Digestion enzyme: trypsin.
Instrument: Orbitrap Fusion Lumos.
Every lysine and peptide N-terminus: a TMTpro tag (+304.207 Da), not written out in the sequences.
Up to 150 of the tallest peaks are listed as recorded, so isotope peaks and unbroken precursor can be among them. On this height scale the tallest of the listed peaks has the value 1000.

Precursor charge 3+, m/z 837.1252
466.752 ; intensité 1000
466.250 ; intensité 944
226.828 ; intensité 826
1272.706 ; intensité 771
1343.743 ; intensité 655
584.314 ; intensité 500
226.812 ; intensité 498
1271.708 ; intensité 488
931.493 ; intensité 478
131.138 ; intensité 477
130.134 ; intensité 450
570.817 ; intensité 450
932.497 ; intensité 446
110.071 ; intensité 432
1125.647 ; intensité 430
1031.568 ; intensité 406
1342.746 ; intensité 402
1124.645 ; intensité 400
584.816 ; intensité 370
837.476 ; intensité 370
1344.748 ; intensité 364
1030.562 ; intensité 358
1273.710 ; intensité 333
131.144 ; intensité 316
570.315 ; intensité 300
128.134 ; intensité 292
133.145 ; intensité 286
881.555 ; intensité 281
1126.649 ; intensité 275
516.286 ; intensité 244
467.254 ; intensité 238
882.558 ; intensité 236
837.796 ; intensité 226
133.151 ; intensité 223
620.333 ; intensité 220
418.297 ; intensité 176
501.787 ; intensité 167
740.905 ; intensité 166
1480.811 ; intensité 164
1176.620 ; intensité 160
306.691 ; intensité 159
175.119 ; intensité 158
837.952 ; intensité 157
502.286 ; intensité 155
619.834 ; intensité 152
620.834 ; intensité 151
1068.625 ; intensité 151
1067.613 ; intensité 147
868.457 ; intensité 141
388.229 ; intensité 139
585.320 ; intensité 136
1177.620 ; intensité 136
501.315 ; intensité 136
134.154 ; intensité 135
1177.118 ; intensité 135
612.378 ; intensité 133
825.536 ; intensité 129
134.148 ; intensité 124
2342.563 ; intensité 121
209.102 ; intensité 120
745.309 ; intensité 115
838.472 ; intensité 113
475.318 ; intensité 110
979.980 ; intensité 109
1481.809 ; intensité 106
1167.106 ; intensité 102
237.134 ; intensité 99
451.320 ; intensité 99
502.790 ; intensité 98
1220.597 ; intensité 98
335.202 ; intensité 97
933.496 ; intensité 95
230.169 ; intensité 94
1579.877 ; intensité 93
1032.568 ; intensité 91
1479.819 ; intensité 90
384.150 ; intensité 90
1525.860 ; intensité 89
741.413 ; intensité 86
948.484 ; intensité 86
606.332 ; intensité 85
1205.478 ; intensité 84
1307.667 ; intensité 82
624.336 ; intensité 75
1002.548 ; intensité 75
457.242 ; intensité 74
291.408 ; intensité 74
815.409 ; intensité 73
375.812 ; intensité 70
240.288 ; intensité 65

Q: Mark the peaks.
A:
ion	m/z
y1 +R	175.119
y4 +GGV	388.229
y5 +I	501.315
y9	881.555
y11 +GE	1067.613
y12 +G	1124.645
y13 +F	1271.708
y14 +A	1342.746
b1 +I	418.297
b2 +G	475.318
b3 +H	612.378
b3²⁺	306.691
b4²⁺ +G	335.202
b6 +FD	931.493
b6²⁺	466.250
b7 +V	1030.562
b8²⁺ +H	584.314
b9²⁺ +A	619.834
b16²⁺	948.484
b6-H2O²⁺	457.242
int HA	209.102
int VH	237.134
immonium H	110.071
reporter ion	128.134
reporter ion	130.134
reporter ion	131.138
reporter ion	131.144
reporter ion	133.145
reporter ion	133.151
reporter ion	134.148
reporter ion	134.154
b6²⁺ M+1	466.752
b6²⁺ M+2	467.254
b8²⁺ M+1	584.816
b8²⁺ M+2	585.320
b9²⁺ M+1	620.333
b9²⁺ M+2	620.834
y9 M+1	882.558
b6 M+1	932.497
b6 M+2	933.496
b7 M+1	1031.568
b7 M+2	1032.568
y11 M+1	1068.625
y12 M+1	1125.647
y12 M+2	1126.649
y14 M+1	1343.743
y14 M+2	1344.748

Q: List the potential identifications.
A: IGHGFDVHAFGGEGPIIIGGVR
Confidence: 99%

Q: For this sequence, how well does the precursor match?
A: Using the theoretical m/z of 837.1260, one obtains an error of -1.0 ppm.

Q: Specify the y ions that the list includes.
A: y1, y4, y5, y9, y11, y12, y13 and y14.

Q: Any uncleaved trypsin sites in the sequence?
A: None were missed.